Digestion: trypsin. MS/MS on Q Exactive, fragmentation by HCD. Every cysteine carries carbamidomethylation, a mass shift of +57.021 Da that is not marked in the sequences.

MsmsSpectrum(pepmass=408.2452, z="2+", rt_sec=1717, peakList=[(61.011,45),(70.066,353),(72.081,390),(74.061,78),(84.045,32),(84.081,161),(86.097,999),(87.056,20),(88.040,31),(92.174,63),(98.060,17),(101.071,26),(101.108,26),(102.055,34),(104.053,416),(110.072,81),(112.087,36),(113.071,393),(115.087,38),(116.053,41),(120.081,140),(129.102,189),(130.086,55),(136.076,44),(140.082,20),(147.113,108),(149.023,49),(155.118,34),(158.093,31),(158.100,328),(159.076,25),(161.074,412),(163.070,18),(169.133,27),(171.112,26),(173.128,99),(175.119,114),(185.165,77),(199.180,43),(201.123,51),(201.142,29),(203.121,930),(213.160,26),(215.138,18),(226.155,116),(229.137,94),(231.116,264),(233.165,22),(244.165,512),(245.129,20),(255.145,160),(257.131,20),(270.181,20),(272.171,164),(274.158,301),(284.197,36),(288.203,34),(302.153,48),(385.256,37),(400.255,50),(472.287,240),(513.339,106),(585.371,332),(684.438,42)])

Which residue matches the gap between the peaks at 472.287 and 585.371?
Difference 113.084, in line with leucine or isoleucine (L/I) (residue mass 113.084).

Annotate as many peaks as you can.
y1 175.119; y2 272.171; y3 385.256; y4 472.287; y5 585.371; y6 684.438; b2 231.116; y1-NH3 158.093; y2-NH3 255.145; a2 203.121; IS-CO internal 173.128; VI-CO internal 185.165; IS internal 201.123; VI internal 213.160; imm. P 70.066; imm. V 72.081; imm. L/I 86.097; imm. M 104.053; imm. R-NH3 112.087

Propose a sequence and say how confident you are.
MVISIPR (high)

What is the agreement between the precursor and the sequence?
Calculated m/z: 408.2440; error: +2.9 ppm.

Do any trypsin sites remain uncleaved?
None were missed.

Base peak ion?
m/z 86.097 is labelled imm. L/I, which refers to the immonium ion of leucine or isoleucine.

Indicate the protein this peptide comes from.
Periplasmic protein involved in polysaccharide export (VSAL_I0277, B6EPI2), residues 732 to 738.